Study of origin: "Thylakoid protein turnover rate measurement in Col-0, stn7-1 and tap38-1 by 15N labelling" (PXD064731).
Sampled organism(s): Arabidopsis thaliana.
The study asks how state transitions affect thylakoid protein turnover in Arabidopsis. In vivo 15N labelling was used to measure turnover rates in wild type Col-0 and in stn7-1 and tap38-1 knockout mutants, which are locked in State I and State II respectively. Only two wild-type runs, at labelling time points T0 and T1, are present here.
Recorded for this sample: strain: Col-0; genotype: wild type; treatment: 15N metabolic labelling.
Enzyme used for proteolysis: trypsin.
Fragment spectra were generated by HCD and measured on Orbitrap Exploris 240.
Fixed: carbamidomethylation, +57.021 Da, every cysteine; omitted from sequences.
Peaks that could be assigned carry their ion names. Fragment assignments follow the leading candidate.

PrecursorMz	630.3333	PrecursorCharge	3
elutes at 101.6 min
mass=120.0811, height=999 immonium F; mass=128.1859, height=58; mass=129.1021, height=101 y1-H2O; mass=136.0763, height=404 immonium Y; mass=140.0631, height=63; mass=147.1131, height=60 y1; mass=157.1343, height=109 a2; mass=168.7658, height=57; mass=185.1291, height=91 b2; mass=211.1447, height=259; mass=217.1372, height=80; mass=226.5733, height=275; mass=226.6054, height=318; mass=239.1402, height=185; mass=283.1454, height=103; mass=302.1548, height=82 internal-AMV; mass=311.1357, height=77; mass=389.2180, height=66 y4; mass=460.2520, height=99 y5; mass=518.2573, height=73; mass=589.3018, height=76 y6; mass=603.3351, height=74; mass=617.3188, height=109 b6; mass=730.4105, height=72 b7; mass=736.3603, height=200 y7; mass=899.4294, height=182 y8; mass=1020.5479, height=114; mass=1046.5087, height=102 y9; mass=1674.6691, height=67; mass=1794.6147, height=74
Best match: LAMVAMLIFYFEAGQGK [secure]
PTMs: none; Calculated monoisotopic mass: 1887.9627 Da; Mass error: +8.1 ppm; Bond coverage: 10 of 16; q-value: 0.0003; Measured neutral mass: 1887.978 Da; Residues the ladder does not order: L1-A2, M3-M6, G14-G16